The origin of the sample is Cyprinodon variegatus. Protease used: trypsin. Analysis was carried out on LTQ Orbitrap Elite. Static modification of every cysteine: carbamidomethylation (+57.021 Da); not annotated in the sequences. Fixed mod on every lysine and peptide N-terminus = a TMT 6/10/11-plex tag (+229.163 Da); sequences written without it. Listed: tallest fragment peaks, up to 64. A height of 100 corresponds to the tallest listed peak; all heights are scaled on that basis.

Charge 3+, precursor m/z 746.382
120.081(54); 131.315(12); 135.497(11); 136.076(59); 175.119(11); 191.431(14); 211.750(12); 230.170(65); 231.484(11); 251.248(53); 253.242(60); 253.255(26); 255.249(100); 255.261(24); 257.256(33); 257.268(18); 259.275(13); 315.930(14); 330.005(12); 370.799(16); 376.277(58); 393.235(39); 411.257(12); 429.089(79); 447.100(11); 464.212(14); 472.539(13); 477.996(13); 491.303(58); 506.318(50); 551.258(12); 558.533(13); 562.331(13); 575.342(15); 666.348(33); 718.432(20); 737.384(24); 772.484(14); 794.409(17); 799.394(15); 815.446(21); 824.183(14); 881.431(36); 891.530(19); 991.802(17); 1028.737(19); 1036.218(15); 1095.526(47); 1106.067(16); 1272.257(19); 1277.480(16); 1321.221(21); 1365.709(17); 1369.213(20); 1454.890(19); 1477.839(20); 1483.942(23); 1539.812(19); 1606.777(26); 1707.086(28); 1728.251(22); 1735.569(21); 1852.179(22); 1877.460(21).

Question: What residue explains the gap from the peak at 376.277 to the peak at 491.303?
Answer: The difference is 115.026, which corresponds to aspartate (D), residue mass 115.027.

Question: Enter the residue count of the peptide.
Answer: 15 residues long.

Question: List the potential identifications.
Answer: YLCAGSVDFYNNLDK
How sure: confident

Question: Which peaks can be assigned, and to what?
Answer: {"230.170": "intact tag", "136.076": "Imm-Y", "491.303": "y2", "376.277": "y1", "120.081": "Imm-F", "506.318": "b2", "1095.526": "b8", "393.235": "b1", "881.431": "b6", "666.348": "b3", "737.384": "b4", "815.446": "y5-NH3", "718.432": "y4", "794.409": "b5"}

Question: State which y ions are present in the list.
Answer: y1, y2 and y4.

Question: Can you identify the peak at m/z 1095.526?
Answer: m/z 1095.526 = b8; the first 8 residues (YLCAGSVD), charge 1+.

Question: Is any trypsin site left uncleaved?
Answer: None present.

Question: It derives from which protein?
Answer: Glycogen [starch] synthase (A0A3Q2EEA0), residues 214 to 228.